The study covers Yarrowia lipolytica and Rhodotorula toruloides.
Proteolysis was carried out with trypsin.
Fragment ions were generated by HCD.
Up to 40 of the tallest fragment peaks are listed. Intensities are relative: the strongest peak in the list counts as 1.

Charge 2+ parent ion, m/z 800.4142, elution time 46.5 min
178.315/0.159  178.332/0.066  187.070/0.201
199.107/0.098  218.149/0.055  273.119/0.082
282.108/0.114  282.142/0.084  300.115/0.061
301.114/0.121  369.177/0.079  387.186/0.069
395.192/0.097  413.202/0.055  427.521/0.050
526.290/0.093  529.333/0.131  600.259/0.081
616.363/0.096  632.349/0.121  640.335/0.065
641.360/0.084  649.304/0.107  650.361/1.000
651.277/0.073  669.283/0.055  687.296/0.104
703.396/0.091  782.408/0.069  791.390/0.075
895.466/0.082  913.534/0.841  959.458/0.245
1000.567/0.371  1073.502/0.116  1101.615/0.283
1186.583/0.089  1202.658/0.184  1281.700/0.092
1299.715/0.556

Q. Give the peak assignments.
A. 187.070 internal GE, 199.107 internal PT, 218.149 y(2), 273.119 a(4), 301.114 b(4), 387.186 internal PTTS, 529.333 y(5), 600.259 b(7), 616.363 y(6), 641.360 y(13)-H2O^2, 650.361 y(13)^2, 669.283 b(8)-H2O, 687.296 b(8), 703.396 y(7), 913.534 y(9), 1000.567 y(10), 1101.615 y(11), 1202.658 y(12), 1281.700 y(13)-H2O, 1299.715 y(13)

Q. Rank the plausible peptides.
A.
1. GGGEPTTSPLSSPTLAK (99%)
Looks chimeric with: DPSIINPAAAPM(ox)SNGK/2 at m/z 799.89, with 413.202 b(4), 526.290 b(5), 959.458 y(10), 1073.502 y(11), 1186.583 y(12)